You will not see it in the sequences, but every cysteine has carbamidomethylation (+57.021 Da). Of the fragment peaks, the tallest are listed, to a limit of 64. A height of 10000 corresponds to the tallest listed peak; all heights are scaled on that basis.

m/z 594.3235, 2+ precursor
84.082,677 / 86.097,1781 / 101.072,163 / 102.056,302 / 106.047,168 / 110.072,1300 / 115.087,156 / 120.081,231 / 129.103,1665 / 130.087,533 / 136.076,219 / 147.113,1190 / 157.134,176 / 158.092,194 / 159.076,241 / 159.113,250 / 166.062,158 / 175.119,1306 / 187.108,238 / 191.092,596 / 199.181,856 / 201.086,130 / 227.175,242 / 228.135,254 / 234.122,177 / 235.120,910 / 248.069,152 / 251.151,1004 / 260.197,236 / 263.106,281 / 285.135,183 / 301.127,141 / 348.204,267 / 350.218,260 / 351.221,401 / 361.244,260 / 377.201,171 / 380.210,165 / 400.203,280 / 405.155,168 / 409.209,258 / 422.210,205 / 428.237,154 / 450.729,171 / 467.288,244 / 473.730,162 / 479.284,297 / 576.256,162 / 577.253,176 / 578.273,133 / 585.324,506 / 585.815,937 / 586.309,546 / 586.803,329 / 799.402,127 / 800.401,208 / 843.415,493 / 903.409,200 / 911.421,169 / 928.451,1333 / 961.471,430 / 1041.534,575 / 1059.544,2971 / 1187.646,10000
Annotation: y1 147.113 | y2 260.197 | b3 428.237 | b6 799.402 | b6^2 400.203 | b7 928.451 | b8 1041.534 | y1-H2O 129.103 | y1-NH3 130.087 | b7-NH3 911.421 | precursor-H2O^2 585.324 | precursor-NH3^2 585.815 | precursor 1187.646 | imm K-NH3 84.082 | imm L/I 86.097 | imm E 102.056
Interpretation: RRDEIEELK
Probability correct: 0.95
Modified residues: none; Monoisotopic mass: 1186.6306 Da; Error: +1.6 ppm; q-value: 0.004; Protein match: DUF501 domain-containing protein (SRIMR7_24615, A0ABY3Z4U8); Protein positions: 115-123; Order taken from the database: R1-D3, E4-E6

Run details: The sample is from Streptomyces rimosus subsp. rimosus. Experimental condition: material: cells. Proteins were proteolysed with trypsin. The spectra were recorded on Q Exactive HF. Processing: isotope clusters collapsed and converted to charge 1; other peaks left as measured.